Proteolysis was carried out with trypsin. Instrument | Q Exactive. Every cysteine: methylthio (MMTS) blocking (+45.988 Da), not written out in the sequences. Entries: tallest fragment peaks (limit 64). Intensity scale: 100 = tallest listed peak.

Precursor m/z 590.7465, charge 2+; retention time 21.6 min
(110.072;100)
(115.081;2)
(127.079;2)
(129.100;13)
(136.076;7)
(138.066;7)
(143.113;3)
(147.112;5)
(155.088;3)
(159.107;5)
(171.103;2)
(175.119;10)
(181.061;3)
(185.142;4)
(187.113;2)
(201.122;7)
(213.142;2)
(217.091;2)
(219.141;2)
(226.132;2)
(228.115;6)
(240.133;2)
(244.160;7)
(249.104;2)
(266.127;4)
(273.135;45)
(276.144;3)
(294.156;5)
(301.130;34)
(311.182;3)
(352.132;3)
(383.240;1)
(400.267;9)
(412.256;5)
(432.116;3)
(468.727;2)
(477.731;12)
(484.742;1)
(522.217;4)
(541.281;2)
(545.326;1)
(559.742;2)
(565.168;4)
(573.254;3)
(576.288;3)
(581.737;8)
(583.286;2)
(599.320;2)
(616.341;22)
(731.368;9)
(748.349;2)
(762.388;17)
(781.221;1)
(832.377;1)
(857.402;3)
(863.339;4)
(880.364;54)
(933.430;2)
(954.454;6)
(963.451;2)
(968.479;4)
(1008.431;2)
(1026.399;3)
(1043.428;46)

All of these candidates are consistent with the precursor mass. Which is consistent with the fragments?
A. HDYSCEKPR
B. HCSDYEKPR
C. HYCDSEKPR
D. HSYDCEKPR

Answer: C (HYCDSEKPR). b and y ions matched to peaks: 5 for A, 5 for B, 9 for C and 5 for D.

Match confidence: 0.99
Interpreted peaks: imm(H) (110.072), y7 (880.364), y8 (1043.428), a2 (273.135), b2 (301.130), y5 (616.341), y1 (175.119), y6 (731.368), y3 (400.267), precursor-H2O(2+) (581.737), imm(Y) (136.076), y8(2+) (522.217), y7-NH3 (863.339), y8-NH3 (1026.399), b3-H2O (432.116), y5-NH3 (599.320), y3-NH3 (383.240), b6 (781.221)